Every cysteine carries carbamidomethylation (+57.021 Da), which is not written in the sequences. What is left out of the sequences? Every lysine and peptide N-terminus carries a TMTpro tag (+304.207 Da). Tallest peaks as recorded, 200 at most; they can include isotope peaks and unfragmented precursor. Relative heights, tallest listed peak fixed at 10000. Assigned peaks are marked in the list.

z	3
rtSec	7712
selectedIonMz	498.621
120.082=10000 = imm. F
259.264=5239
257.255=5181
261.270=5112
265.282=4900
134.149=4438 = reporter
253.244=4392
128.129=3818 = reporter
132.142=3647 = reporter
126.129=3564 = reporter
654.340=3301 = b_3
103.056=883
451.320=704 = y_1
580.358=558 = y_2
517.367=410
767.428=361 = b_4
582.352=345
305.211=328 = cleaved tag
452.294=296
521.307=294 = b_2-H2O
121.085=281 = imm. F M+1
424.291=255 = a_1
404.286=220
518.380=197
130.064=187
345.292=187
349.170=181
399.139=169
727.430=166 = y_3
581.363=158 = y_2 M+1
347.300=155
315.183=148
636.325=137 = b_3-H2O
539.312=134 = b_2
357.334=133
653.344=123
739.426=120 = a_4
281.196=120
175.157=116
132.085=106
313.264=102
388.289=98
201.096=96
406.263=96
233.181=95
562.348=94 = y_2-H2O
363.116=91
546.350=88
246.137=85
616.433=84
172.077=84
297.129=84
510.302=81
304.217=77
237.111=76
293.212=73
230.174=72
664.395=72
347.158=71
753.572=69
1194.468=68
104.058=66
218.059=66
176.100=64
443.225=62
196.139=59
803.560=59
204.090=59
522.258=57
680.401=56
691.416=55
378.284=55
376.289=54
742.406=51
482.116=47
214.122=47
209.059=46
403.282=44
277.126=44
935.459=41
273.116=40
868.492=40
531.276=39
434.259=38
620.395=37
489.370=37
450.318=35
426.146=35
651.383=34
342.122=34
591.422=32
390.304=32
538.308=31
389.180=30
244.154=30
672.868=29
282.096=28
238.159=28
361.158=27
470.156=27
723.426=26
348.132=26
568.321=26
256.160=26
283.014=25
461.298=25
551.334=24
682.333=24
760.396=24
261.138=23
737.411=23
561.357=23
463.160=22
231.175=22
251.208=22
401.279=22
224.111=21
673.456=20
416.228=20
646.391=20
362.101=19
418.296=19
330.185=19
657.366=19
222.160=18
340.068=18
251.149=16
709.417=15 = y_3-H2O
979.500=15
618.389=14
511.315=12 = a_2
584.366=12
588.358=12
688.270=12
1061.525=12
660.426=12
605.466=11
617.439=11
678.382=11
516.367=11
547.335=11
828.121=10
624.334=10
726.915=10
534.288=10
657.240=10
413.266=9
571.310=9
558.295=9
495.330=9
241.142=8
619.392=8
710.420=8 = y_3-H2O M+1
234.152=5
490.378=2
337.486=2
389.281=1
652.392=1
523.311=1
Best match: FSDLFEK
Estimated confidence: 95%
Next best: none close
Elemental formula: C58[13C]14H110N10[15N]4O19
Theoretical neutral mass: 1492.8423 Da
Share of listed intensity explained: 50%
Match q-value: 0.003
Precursor neutral mass: 1492.841 Da

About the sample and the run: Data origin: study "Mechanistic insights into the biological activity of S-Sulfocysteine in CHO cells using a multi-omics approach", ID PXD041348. The specimen is from Cricetulus griseus. Conditions of this sample: run type: fraction series; strain: CHO-K1 GS; material: cells; extract: tryptic peptides, high pH reversed-phase fraction; fraction: fraction 3. The protease here was trypsin. Recorded on timsTOF Pro.